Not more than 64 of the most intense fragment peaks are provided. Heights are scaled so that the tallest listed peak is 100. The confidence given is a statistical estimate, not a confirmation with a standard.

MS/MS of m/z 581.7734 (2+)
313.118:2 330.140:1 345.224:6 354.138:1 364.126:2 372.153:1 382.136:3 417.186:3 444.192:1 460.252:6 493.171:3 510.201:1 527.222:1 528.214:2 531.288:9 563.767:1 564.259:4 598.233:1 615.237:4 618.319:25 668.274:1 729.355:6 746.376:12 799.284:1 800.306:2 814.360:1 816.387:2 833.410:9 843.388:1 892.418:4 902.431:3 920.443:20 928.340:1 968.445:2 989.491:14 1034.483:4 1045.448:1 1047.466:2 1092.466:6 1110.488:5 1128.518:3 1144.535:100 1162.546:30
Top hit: QNSSQSADGLR
Match probability: 99%
Mods: none | Formula: C44H75N17O20 | Mass error: -4.5 ppm | Intensity explained: 45% | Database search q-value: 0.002 | Protein: Splicing factor U2AF 35 kDa subunit (U2AF1, Q01081) | Measured neutral mass: 1161.532 Da | Specificity: one end was not made by the enzyme
Annotated peaks: 330.140 [b3] | 345.224 [y3] | 460.252 [y4] | 527.222 [b5-H2O] | 531.288 [y5] | 615.237 [b6-NH3] | 618.319 [y6] | 729.355 [y7-NH3] | 746.376 [y7] | 816.387 [y8-NH3] | 833.410 [y8] | 902.431 [y9-H2O] | 920.443 [y9] | 1034.483 [y10] | 1162.546 [precursor]

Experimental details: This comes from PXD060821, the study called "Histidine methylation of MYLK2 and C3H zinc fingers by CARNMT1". The study's record names Caenorhabditis elegans and Homo sapiens. The sample: strain: Flp-In T-REx 293 (HEK293-derived). The protein sample was treated with trypsin for digestion. Spectrometer: timsTOF Pro.